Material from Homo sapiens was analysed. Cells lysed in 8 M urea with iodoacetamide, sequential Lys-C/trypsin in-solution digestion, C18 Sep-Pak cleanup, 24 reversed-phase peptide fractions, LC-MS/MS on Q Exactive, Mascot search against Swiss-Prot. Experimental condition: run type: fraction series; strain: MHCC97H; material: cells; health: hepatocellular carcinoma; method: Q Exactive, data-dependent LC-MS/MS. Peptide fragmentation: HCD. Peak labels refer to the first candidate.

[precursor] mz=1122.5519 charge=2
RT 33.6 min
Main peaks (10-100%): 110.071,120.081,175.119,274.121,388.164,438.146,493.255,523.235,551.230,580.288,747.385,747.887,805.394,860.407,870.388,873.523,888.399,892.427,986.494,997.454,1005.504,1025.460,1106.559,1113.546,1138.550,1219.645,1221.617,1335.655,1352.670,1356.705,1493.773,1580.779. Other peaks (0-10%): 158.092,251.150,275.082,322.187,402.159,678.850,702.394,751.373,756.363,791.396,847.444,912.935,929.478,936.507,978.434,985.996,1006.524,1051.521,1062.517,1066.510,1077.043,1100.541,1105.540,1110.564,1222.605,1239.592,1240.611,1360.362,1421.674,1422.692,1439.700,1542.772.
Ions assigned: 175.119 = y1 | 322.187 = y2 | 493.255 = y4 | 580.288 = y5 | 805.394 = y7 | 892.427 = y8 | 1005.504 = y9 | 1106.559 = y10 | 1219.645 = y11 | 1356.705 = y12 | 678.850 = y12++ | 1493.773 = y13 | 747.385 = y13++ | 1580.779 = y14 | 847.444 = y15++ | 985.996 = y17++ | 274.121 = b2 | 388.164 = b3 | 551.230 = b4 | 888.399 = b7 | 1025.460 = b8 | 1138.550 = b9 | 1239.592 = b10 | 1352.670 = b11 | 1439.700 = b12 | 158.092 = y1-NH3 | 870.388 = b7-H2O | 1335.655 = b11-NH3 | 1422.692 = b12-NH3 | 523.235 = a4 | 860.407 = a7 | 1113.546 = precursor-H2O++ | 251.150 = internal HL | 275.082 = internal C(cam)N | 438.146 = internal C(cam)NY | 110.071 = H immonium | 120.081 = F immonium | 747.887 = y13++ iso1
Possible sequences:
- LC(cam)NYLSHHLTISPQSGNFR - secure, 99%
Modified residues: carbamidomethylation on C2
Precursor error: -0.6 ppm
Cleavages seen: 15 of 18
Protein: Polyadenylate-binding protein-interacting protein 1 (PAIP1, Q9H074)
Position in protein: 221-239
Protein's organism: Homo sapiens
Order not shown by the fragments: L1-C2, P13-Q14, G16-N17